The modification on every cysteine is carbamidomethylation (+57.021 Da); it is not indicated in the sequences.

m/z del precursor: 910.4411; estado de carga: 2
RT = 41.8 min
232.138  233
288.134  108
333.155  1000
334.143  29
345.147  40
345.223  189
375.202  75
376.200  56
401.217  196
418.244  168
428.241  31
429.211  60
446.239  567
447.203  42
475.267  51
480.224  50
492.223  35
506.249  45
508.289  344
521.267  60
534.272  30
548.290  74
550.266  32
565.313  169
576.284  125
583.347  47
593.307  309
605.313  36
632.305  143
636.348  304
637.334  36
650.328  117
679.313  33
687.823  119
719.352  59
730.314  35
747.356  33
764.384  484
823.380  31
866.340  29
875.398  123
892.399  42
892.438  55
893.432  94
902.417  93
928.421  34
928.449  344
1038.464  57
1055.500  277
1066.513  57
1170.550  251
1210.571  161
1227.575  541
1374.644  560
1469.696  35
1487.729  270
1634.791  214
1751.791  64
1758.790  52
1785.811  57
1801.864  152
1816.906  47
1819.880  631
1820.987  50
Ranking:
  ANFLFGNQYEQYLGR (0.99)
Mods: none
Calculated monoisotopic mass: 1818.8689 Da
Error: -0.7 ppm
Matched intensity: 73%
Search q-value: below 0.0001
Source protein: TonB-dependent receptor (CCNA_03444, A0A0H3CDA5)
Location: 395-409
Protein's organism: Caulobacter vibrioides
Precursor neutral mass: 1818.868 Da
Order not fixed by the main ion series: A1-N2, N7-Q8, G14-R15
Assignments: 232.138 -> y2+; 333.155 -> b3+; 345.223 -> y3+; 375.202 -> int. NFL; 418.244 -> a4+; 429.211 -> b4-NH3+; 446.239 -> b4+; 508.289 -> y4+; 565.313 -> a5+; 576.284 -> b5-NH3+; 593.307 -> b5+; 636.348 -> y5+; 650.328 -> b6+; 679.313 -> y11-NH3++; 687.823 -> y11++; 875.398 -> b8-NH3+; 892.438 -> b8+; 928.449 -> y7+; 1038.464 -> b9-NH3+; 1055.500 -> b9+; 1170.550 -> y9+; 1227.575 -> y10+; 1374.644 -> y11+; 1469.696 -> y12-H2O+; 1487.729 -> y12+; 1634.791 -> y13+; 1819.880 -> prec+

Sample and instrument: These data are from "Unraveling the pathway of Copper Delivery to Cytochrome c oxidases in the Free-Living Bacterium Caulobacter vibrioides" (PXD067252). Taxon: Caulobacter vibrioides NA1000. Experimental condition: strain: NA1000; material: whole cells. The sample was digested using trypsin. The mass spectrometer used for acquisition was timsTOF Pro.